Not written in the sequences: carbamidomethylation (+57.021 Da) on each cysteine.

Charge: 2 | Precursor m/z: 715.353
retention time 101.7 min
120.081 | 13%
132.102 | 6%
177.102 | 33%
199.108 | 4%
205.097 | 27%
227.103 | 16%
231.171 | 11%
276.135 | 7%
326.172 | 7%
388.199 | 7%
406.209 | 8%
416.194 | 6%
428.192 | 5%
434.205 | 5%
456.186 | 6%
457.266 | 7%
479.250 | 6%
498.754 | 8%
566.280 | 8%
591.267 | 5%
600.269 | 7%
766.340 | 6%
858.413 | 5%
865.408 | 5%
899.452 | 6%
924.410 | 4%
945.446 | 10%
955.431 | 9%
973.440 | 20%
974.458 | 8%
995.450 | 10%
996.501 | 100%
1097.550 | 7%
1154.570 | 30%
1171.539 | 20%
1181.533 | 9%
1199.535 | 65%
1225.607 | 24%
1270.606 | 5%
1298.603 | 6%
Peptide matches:
#1 GFAGTPGYLSPEVL + a sodium ion in place of a proton (+21.982 Da) (site open), 0.90
Observed mass: 1428.691 Da
Interpreted peaks:
m/z 120.08: imm(F)
m/z 132.10: y1
m/z 177.10: a2
m/z 199.11: internal TP
m/z 205.10: b2
m/z 231.17: y2
m/z 276.14: b3
m/z 406.21: a5
m/z 416.19: b5-H2O
m/z 434.21: b5
m/z 479.25: y4
m/z 566.28: y5
m/z 899.45: y8
m/z 996.50: y9
m/z 1097.55: y10
m/z 1154.57: y11
m/z 1171.54: a12
m/z 1181.53: b12-H2O
m/z 1199.54: b12
m/z 1225.61: y12
m/z 1270.61: a13
m/z 1298.60: b13

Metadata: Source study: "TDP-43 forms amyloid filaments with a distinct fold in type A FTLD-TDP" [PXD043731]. Organism of origin: Homo sapiens. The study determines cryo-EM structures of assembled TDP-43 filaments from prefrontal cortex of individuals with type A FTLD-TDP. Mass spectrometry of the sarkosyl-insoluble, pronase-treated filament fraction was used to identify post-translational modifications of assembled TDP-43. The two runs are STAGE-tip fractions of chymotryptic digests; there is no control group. Protease for the digest: chymotrypsin. Instrument: Orbitrap Eclipse; fragmentation: HCD.